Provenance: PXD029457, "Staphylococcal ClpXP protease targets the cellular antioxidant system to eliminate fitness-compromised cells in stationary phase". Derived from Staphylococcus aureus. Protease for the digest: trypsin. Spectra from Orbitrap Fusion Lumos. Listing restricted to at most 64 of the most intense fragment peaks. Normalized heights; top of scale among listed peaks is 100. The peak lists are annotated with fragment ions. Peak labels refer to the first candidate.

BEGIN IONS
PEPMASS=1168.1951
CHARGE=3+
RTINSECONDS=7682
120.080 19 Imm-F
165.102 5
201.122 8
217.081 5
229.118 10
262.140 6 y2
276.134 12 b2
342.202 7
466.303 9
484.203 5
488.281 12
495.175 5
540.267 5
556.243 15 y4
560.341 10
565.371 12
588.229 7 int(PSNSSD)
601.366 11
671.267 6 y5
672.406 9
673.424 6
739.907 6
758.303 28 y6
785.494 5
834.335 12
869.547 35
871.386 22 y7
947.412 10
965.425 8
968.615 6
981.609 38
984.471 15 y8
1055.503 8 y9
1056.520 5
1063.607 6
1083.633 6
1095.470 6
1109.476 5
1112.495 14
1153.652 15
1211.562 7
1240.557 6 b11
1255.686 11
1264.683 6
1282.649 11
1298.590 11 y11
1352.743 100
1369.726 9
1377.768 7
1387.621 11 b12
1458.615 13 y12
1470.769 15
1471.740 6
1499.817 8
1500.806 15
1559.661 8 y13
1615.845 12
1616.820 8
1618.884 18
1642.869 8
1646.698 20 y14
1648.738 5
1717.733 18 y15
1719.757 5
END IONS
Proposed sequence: FQPSNSSDYTIFVAEVASTC(cam)NEALLSDYMDK, probability 99%
Modifications: carbamidomethylation on C20; Share of listed intensity explained: 29%; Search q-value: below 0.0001; Source protein: Oligopeptidase F (SAV1000, A0A0H3JQU5); Measured neutral mass: 3501.563 Da; Residues whose order the peaks leave open: F1-Q2, P3-I11, V13-V16, N21-E22, Y28-M29, D30-K31